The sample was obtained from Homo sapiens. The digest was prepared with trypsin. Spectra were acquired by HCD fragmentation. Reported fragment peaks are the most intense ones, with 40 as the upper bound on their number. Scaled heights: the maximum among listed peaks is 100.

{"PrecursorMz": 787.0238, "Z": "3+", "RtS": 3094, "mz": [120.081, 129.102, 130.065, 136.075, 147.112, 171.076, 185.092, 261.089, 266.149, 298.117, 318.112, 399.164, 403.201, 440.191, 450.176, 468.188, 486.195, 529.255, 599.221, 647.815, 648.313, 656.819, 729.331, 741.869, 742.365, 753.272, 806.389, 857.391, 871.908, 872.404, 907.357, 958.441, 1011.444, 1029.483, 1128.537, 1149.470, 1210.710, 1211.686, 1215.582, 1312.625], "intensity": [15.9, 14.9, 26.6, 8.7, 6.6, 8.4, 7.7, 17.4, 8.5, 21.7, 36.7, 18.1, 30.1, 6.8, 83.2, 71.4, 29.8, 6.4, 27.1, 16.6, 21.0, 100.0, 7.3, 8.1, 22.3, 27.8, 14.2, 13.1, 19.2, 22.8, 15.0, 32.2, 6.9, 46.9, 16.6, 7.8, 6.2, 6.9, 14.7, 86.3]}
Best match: [-17.0265]-QWTSMMEGLPSVATQEANMHK
Probability correct: 0.99
Molecular formula: C100H155N27O33S3 | Explained intensity: 71% | Bonds covered: 15 of 20 | Protein: Trinucleotide repeat-containing gene 6B protein (TNRC6B, Q9UPQ9) | Protein positions: 1398-1418 | Organism: Homo sapiens | Stretches of unproven order: Q1-W2, G8-L9, E16-A17, N18-H20
Identified fragments: y1 (147.112), y4 (529.255), y6 (729.331), y7 (857.391), y8 (958.441), y9 (1029.483), y10 (1128.537), y11 (1215.582), y12 (1312.625), y12(2+) (656.819), y14(2+) (741.869), y15(2+) (806.389), y16(2+) (871.908), b2 (298.117), b3 (399.164), b4 (486.195), y1-18 (129.102), y12-18(2+) (647.815), b4-18 (468.188), b5-18 (599.221), PS internal (185.092), ME internal (261.089), MEG internal (318.112), y12-18(2+) isotope (648.313), y16(2+) isotope (872.404)